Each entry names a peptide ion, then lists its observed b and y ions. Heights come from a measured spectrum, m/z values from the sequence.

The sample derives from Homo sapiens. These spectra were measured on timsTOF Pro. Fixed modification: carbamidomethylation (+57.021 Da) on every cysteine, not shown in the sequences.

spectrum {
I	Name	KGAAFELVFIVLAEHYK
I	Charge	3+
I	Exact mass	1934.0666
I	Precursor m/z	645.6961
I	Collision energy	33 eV
# Product m/z, INTENSITY, annotation
1331.77, 0.169, y11+
1218.69, 0.165, y10+
1175.68, 0.095, b11+
1119.62, 0.274, y9+
1076.61, 0.088, b10+
972.55, 0.315, y8+
963.53, 0.311, b9+
859.47, 0.550, y7+
816.46, 1.000, b8+
760.40, 0.360, y6+
717.39, 0.645, b7+
647.31, 0.422, y5+
644.89, 0.162, b12++
604.31, 0.128, b6+
576.28, 0.174, y4+
486.78, 0.329, y8++
475.27, 0.214, b5+
447.24, 0.216, y3+
430.24, 0.172, y7++
408.73, 0.357, b8++
310.18, 0.169, y2+
}

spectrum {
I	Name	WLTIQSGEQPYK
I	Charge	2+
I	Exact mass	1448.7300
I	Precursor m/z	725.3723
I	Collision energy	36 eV
# Product m/z, INTENSITY, annotation
1263.66, 0.333, y11+
1150.57, 0.635, y10+
1049.53, 0.273, y9+
936.44, 0.080, y8+
915.46, 0.446, b8+
808.38, 0.663, y7+
729.39, 0.377, b6+
721.35, 0.731, y6+
664.33, 0.213, y5+
642.36, 0.217, b5+
535.29, 0.261, y4+
407.23, 1.000, y3+
401.22, 0.229, b3+
300.17, 0.486, b2+
}

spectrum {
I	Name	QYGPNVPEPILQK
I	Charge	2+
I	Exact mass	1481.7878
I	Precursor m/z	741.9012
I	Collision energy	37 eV
# Product m/z, INTENSITY, annotation
1191.67, 0.317, y11+
1134.65, 0.570, y10+
923.56, 0.507, y8+
824.49, 1.000, y7+
727.43, 0.662, y6+
659.31, 0.528, b6+
598.39, 0.465, y5+
560.25, 0.711, b5+
446.20, 0.507, b4+
388.26, 0.676, y3+
275.17, 0.620, y2+
}

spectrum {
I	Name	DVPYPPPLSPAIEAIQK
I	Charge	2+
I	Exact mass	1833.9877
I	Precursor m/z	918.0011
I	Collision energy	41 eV
# Product m/z, INTENSITY, annotation
1360.78, 0.615, y13+
1263.73, 0.286, y12+
1166.68, 0.363, y11+
1069.63, 0.549, y10+
572.27, 0.945, b5+
475.22, 1.000, b4+
312.16, 0.912, b3+
}

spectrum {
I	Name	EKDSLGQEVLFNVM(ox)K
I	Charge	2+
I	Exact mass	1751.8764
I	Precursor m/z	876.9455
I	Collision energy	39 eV
# Product m/z, INTENSITY, annotation
995.52, 0.401, y8+
986.48, 0.407, b9+
887.41, 0.587, b8+
866.48, 0.910, y7+
767.41, 0.449, y6+
758.37, 1.000, b7+
}

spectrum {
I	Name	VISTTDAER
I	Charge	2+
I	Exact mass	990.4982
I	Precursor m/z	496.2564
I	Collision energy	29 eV
# Product m/z, INTENSITY, annotation
892.44, 0.095, y8+
779.35, 1.000, y7+
692.32, 0.214, y6+
591.27, 0.145, y5+
490.23, 0.075, y4+
375.20, 0.132, y3+
304.16, 0.068, y2+
300.19, 0.043, b3+
213.16, 0.089, b2+
}

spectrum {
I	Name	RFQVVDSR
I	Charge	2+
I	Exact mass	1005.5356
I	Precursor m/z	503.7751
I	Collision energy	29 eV
# Product m/z, INTENSITY, annotation
850.44, 0.309, y7+
832.43, 0.174, b7+
745.40, 1.000, b6+
703.37, 0.154, y6+
630.37, 0.302, b5+
575.31, 0.287, y5+
531.30, 0.243, b4+
476.25, 0.245, y4+
432.24, 0.169, b3+
262.15, 0.512, y2+
}

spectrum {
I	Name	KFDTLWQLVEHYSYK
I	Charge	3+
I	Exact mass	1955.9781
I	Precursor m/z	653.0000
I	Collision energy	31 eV
# Product m/z, INTENSITY, annotation
1038.53, 0.276, y8+
925.44, 0.427, y7+
919.47, 0.411, b7+
914.95, 0.378, y14++
905.94, 0.346, b14++
826.37, 0.838, y6+
791.41, 0.713, b6+
783.90, 0.573, y12++
697.33, 0.713, y5+
605.33, 0.670, b5+
560.27, 0.741, y4+
519.77, 0.660, y8++
463.22, 0.622, y7++
413.69, 1.000, y6++
397.21, 0.541, y3+
396.21, 0.519, b6++
310.18, 0.481, y2+
}